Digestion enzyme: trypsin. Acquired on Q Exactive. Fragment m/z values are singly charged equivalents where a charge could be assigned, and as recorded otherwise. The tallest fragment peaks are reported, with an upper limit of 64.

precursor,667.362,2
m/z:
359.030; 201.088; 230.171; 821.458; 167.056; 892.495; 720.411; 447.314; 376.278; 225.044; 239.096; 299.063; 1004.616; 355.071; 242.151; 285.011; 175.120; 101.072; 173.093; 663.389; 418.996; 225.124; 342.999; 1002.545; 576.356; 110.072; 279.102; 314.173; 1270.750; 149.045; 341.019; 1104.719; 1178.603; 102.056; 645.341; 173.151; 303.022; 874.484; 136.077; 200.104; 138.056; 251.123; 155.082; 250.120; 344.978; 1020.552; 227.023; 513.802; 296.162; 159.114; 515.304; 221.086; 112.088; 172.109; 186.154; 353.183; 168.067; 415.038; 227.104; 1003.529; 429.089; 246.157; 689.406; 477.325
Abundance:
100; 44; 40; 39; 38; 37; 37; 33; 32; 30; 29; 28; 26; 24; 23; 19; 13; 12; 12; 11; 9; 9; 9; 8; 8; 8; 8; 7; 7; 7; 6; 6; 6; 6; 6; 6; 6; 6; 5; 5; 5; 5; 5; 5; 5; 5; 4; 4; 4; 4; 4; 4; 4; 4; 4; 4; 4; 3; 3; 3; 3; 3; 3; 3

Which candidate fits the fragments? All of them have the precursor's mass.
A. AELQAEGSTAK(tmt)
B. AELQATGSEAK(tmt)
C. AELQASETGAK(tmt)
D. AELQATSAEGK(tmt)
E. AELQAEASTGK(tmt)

Option B. Per candidate, the matched b and y ions number 7 for A, 10 for B, 7 for C, 7 for D and 6 for E.

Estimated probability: 0.99
Peaks accounted for: 101.072 -> imm(Q), 102.056 -> imm(E), 173.093 -> a2, 201.088 -> b2, 230.171 -> whole tag, 296.162 -> b3-H2O, 314.173 -> b3, 376.278 -> y1, 447.314 -> y2, 576.356 -> y3, 663.389 -> y4, 720.411 -> y5, 821.458 -> y6, 874.484 -> y7-H2O, 892.495 -> y7, 1002.545 -> y8-H2O, 1003.529 -> y8-NH3, 1020.552 -> y8